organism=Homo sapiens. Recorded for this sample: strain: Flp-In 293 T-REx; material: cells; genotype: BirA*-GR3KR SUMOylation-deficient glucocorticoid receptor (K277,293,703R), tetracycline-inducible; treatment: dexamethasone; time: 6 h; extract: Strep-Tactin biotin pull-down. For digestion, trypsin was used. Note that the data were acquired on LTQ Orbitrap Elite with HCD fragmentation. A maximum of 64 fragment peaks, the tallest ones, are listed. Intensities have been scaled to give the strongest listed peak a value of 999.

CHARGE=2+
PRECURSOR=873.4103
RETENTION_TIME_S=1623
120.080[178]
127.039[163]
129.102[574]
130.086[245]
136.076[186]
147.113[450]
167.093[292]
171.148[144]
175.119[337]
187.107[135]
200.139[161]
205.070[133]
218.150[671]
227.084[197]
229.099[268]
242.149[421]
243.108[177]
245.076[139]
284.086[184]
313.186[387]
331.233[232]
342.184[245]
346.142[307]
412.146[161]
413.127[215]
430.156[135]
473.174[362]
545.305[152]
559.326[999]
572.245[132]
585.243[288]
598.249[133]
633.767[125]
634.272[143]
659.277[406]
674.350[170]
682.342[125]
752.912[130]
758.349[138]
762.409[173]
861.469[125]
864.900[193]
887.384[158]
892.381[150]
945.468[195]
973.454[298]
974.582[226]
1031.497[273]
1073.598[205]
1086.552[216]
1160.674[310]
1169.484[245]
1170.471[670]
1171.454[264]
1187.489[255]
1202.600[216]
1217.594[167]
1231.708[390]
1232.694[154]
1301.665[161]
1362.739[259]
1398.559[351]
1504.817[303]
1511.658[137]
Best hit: QGDEVSVH(+57.02)YDPMIAK (75%)
Precursor neutral mass: 1744.806 Da
Fragment ions: y5 = 559.326; y2 = 218.150; b10-NH3 = 1170.471; y1-H2O = 129.102; y1 = 147.113; internal H(+57.02)YD = 473.174; b12-NH3 = 1398.559; b10-H2O²⁺ = 585.243; y8 = 1031.497; internal PM = 229.099; b10 = 1187.489; internal PMI = 342.184; y1-NH3 = 130.086; b10-H2O = 1169.484; y3 = 331.233; b4-NH3 = 413.127; prec-NH3²⁺ = 864.900; immonium Y = 136.076; b3-NH3 = 284.086; y6 = 674.350; y10 = 1217.594; y2-H2O = 200.139; b4-H2O = 412.146; b8-NH3 = 892.381; b11-H2O²⁺ isotope = 634.272; internal DE = 245.076; internal VS = 187.107; b4 = 430.156; b6-H2O = 598.249; internal VH(+57.02)YD = 572.245; b11-H2O²⁺ = 633.767